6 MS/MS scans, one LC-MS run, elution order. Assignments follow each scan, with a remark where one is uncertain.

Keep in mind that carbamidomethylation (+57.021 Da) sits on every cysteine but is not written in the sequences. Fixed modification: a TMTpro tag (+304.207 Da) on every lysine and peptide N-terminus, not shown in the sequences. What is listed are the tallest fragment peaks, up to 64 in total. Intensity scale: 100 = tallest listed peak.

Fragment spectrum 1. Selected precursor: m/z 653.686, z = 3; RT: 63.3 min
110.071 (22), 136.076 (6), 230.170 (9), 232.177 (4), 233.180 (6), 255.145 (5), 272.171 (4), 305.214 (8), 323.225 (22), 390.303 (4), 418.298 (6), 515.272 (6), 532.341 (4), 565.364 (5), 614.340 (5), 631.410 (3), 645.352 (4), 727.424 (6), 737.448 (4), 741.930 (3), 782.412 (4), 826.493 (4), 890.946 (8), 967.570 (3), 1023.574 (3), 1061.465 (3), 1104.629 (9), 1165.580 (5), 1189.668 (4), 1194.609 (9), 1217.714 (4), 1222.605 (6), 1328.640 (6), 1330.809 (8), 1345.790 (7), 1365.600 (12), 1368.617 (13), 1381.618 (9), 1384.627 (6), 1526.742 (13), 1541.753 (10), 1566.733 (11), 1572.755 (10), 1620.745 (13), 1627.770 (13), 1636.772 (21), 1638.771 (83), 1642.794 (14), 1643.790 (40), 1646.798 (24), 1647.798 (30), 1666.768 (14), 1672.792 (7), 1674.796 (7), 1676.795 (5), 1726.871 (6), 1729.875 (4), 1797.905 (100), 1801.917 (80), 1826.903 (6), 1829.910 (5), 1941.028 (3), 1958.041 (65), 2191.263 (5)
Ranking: {"INVYYNEATGGK, carrying a sodium ion in place of a proton (+21.982 Da) at an undetermined site": "40%", "something unlisted": "60%"}
Peaks accounted for:
imm Y: 136.076
tag ion: 305.214
a1: 390.303
b1: 418.298
b2: 532.341
y3: 565.364
b3: 631.410
y5: 737.448
y8: 1165.580
a7: 1194.609
b7: 1222.605
y9: 1328.640
y11: 1541.753

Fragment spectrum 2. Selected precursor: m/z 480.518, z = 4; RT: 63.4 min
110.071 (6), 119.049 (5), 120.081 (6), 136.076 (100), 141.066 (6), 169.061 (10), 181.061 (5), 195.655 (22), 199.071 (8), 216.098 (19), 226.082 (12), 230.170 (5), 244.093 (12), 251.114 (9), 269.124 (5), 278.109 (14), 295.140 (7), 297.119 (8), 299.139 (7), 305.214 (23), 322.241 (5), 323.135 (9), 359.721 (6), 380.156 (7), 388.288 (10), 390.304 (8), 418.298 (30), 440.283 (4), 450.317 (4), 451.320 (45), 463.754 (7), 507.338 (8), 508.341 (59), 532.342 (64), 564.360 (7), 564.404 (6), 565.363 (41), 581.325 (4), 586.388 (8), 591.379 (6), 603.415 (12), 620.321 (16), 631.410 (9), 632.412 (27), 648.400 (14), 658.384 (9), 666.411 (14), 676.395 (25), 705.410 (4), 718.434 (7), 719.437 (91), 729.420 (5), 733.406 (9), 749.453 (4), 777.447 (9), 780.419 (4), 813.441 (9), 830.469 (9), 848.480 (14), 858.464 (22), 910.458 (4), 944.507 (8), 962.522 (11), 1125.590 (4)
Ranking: {"INVYYNEAT[-18.0106]GGK": "55%", "INVYYNE[-18.0106]ATGGK": "30%", "something unlisted": "15%"}
The fragments leave the site open.
Peaks accounted for for the leading candidate:
imm Y: 136.076
int. T[-18.0106]G: 141.066
int. NE-CO: 216.098
int. NE-H2O: 226.082
int. NE: 244.093
int. AT[-18.0106]GG: 269.124
tag ion: 305.214
a1: 390.304
b1: 418.298
y1: 451.320
y2: 508.341
b2: 532.342
y3: 565.363
a3: 603.415
b3: 631.410
y4: 648.400
y5: 719.437
b4-NH3: 777.447
y6-H2O: 830.469
y6: 848.480
y7-H2O: 944.507
y7: 962.522
y8: 1125.590

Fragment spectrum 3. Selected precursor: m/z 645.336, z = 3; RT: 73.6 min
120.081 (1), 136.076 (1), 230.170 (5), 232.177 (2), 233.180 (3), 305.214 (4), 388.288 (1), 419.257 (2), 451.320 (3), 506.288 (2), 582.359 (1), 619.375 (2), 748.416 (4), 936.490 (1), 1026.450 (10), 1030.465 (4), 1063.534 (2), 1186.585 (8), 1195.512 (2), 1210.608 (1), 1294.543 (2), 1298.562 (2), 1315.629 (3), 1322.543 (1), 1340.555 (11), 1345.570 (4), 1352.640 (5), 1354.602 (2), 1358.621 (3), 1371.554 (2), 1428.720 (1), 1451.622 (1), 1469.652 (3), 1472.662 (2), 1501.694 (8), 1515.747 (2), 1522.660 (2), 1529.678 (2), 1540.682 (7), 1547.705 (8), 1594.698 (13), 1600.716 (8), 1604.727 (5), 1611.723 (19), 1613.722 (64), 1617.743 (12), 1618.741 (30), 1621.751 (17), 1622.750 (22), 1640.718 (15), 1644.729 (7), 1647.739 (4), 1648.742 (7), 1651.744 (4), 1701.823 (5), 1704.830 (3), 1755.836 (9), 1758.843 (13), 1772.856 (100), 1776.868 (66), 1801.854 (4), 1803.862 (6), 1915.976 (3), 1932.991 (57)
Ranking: no confident match

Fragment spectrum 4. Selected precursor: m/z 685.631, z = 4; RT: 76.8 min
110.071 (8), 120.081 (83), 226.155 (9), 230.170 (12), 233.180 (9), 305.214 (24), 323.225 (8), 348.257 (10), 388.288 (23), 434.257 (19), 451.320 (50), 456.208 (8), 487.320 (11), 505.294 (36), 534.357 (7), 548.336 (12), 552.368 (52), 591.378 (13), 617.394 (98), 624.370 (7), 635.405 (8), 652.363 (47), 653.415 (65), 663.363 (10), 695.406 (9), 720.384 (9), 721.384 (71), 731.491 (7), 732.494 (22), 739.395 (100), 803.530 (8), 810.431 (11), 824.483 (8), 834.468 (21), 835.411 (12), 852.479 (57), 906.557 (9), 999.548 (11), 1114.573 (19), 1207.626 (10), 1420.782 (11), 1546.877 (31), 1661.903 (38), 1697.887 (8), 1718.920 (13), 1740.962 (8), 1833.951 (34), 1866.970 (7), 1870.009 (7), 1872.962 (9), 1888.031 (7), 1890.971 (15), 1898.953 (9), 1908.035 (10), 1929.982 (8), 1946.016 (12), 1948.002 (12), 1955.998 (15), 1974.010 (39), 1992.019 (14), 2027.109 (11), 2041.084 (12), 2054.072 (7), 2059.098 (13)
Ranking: {"EAFSLFDKDGDGT[-18.0106]ITTK": "70%", "EAFSLFDKDGD[-18.0106]GTITTK": "5%", "something unlisted": "25%"}
The fragments leave the site open.
Peaks accounted for for the leading candidate:
imm F: 120.081
tag ion: 305.214
b1: 434.257
y1: 451.320
b2: 505.294
y2-H2O: 534.357
int. DK: 548.336
y2: 552.368
a3: 624.370
y3-H2O: 635.405
b3: 652.363
y3: 653.415
int. DKD: 663.363
int. FDK: 695.406
int. DKDG: 720.384
b4-H2O: 721.384
b4: 739.395
int. FDKD: 810.431
a5: 824.483
b5-H2O: 834.468
b5: 852.479
y6: 906.557
b6: 999.548
b7: 1114.573
b8: 1546.877
b9: 1661.903
b10: 1718.920
y11: 1740.962
b11: 1833.951
y12-H2O: 1870.009
b12-H2O: 1872.962
y12: 1888.031
b12: 1890.971
a13: 1946.016
b13-H2O: 1955.998
b13: 1974.010

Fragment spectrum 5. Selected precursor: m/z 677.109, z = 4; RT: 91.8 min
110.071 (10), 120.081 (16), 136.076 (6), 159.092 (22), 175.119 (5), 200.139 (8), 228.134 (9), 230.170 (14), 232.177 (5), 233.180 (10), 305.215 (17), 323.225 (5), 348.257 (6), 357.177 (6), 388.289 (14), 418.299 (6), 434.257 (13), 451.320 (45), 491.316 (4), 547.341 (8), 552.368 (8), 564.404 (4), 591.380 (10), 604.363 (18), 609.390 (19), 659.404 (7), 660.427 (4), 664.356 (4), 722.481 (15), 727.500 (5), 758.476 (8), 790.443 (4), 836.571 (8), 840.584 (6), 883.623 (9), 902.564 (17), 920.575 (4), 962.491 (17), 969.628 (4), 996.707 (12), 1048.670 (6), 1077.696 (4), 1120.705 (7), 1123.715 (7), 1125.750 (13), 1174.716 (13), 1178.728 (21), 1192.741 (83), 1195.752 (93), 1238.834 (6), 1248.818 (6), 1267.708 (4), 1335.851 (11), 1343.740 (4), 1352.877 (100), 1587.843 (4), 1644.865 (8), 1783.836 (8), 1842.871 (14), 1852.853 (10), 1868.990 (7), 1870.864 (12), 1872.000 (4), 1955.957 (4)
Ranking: no reliable match

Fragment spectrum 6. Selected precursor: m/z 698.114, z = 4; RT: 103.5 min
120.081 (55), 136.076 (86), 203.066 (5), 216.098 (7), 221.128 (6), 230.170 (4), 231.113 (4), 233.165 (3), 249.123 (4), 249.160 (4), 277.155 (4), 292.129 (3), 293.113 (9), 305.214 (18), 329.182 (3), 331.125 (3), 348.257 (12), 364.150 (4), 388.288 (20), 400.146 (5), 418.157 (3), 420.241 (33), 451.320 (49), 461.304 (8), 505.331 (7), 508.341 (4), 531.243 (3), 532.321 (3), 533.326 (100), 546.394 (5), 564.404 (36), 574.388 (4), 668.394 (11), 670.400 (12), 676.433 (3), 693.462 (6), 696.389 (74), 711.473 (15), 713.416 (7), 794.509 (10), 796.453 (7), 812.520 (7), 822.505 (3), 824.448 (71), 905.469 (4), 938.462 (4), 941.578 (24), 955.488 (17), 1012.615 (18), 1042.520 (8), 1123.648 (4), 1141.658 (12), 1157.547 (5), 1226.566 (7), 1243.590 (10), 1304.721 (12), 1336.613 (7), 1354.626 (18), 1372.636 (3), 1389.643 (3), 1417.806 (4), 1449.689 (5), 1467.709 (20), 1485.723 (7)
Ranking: {"DLYQMSDSQLYEAFT[-18.0106]FLK": "85%", "something unlisted": "15%"}
Modifications: dehydration on T15; Elemental formula: C117[13C]14H195N23[15N]4O37S; Intensity explained: 85%; Cleavages seen: 16 of 17; Protein: Dihydropyrimidinase-related protein 1 (Crmp1, Q62950); Protein's organism: Rattus norvegicus
Peaks accounted for:
imm F: 120.081
imm Y: 136.076
int. SD: 203.066
int. SQ: 216.098
int. FT[-18.0106]: 231.113
int. LY-CO: 249.160
int. LY: 277.155
int. YQ: 292.129
int. YE: 293.113
tag ion: 305.214
int. SQL: 329.182
int. DSQ: 331.125
int. YEA: 364.150
int. SDSQ: 418.157
b1: 420.241
y1: 451.320
a2: 505.331
b2: 533.326
y2-H2O: 546.394
y2: 564.404
a3: 668.394
y3-H2O: 693.462
b3: 696.389
y3: 711.473
y4: 794.509
a4: 796.453
b4: 824.448
b5-NH3: 938.462
y5: 941.578
b5: 955.488
y6: 1012.615
b6: 1042.520
y7-H2O: 1123.648
y7: 1141.658
b7: 1157.547
b8-H2O: 1226.566
y8: 1304.721
b9-H2O: 1354.626
b9: 1372.636
y9: 1417.806
b10-H2O: 1467.709
b10: 1485.723

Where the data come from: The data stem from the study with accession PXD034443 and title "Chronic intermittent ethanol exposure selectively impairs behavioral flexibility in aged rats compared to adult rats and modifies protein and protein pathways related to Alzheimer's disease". The material is from Rattus norvegicus. Sample details: material: hippocampus; time: aged (70 weeks old at start); tmt mix: ethanol gavage and water gavage rats; fraction: 8. The proteins had been digested by trypsin. MS/MS acquired on Q Exactive HF.